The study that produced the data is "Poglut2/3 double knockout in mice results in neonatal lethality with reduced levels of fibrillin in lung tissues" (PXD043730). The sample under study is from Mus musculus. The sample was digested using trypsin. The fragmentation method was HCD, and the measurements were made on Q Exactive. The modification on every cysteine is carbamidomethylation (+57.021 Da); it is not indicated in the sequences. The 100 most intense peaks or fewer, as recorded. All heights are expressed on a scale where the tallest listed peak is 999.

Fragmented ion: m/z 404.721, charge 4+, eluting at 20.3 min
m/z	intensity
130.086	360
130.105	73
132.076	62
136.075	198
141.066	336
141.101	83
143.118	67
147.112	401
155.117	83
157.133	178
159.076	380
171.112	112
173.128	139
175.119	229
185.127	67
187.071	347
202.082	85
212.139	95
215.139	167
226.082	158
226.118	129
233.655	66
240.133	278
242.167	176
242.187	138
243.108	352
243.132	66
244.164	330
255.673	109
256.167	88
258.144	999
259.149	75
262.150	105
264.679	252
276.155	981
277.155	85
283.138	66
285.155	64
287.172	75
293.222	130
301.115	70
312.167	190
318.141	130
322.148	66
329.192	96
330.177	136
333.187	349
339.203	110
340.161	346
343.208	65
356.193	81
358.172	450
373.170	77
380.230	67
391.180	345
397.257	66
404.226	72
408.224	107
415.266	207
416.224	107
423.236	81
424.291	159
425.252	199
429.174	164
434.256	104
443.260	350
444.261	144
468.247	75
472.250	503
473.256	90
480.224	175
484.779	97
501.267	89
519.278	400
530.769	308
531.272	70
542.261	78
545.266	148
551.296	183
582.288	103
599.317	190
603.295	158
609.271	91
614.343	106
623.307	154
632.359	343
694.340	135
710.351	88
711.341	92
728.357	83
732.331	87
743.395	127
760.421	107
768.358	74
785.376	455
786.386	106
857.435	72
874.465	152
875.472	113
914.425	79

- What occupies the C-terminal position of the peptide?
  Lysine (K).

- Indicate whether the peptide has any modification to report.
  None to report.

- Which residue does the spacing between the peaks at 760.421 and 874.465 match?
  Observed 114.044, residue mass 114.043, matched to asparagine (N).

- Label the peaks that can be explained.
  y1-NH3+ (130.086), b3-H2O++ (141.101), y1+ (147.112), internal GGS (202.082), b2+ (242.187), y2-H2O+ (258.144), y2-H2O+ M+1 (259.149), y2+ (276.155), y2+ M+1 (277.155), internal GEN (301.115), internal KGGS (330.177), b4-NH3+ (339.203), internal NQI (356.193), y3-H2O+ (373.170), y3+ (391.180), a5+ (415.266), b5-H2O+ (425.252), internal GENQ (429.174), b5+ (443.260), b5+ M+1 (444.261), y4-H2O+ (501.267), y4+ (519.278), y9++ (530.769), y9++ M+1 (531.272), y5-H2O+ (614.343), y5+ (632.359), y6-NH3+ (743.395), y6+ (760.421), y7-NH3+ (857.435), y7+ (874.465), y7+ M+1 (875.472)

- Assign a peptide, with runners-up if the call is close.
  1. LKGGSLGENQIKDEK, probability 0.99

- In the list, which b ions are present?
  b2 and b5.

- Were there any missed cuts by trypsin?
  Yes, 2; the enzyme did not cut after K2 and K12.

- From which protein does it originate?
  Caldesmon 1 (Cald1, E9QA16), residues 196 to 210.